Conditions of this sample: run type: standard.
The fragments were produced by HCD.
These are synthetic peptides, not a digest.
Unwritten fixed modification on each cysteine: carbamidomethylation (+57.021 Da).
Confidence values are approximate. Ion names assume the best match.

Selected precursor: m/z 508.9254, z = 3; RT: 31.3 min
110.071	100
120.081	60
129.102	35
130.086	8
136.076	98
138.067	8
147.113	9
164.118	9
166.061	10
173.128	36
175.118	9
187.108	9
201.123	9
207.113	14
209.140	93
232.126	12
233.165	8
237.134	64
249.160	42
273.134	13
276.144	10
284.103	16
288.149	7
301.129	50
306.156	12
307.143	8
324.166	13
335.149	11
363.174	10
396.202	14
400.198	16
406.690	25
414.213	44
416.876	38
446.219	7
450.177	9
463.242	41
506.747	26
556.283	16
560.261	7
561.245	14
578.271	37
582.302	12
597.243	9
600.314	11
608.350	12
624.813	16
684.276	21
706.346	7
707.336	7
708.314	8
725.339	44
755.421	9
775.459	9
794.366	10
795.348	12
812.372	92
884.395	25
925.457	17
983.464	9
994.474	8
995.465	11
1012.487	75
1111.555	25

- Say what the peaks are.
  110.07 = H immonium, 120.08 = F immonium, 129.10 = y1-H2O+, 130.09 = y1-NH3+, 136.08 = Y immonium, 147.11 = y1+, 173.13 = internal SI-CO, 187.11 = internal VS, 201.12 = internal SI, 209.14 = internal HV-CO, 232.13 = y3++, 237.13 = internal HV, 249.16 = a2+, 273.13 = internal YH-CO, 301.13 = internal YH, 306.16 = internal HVS-H2O, 307.14 = y2+, 324.17 = internal HVS, 363.17 = y5++, 396.20 = b3-H2O+, 400.20 = internal YHV, 406.69 = y6++, 414.21 = b3+, 416.88 = y10+++, 446.22 = y3-NH3+, 463.24 = y3+, 506.75 = y8++, 556.28 = y9++, 560.26 = y4-H2O+, 561.25 = y4-NH3+, 578.27 = y4+, 582.30 = b5-H2O+, 600.31 = b5+, 624.81 = y10++, 706.35 = y11++, 707.34 = y5-H2O+, 708.31 = y5-NH3+, 725.34 = y5+, 794.37 = y6-H2O+, 795.35 = y6-NH3+, 812.37 = y6+, 925.46 = y7+, 994.47 = y8-H2O+, 995.47 = y8-NH3+, 1012.49 = y8+, 1111.56 = y9+

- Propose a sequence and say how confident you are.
  LYHVSISFDRCK
Reliability: near certain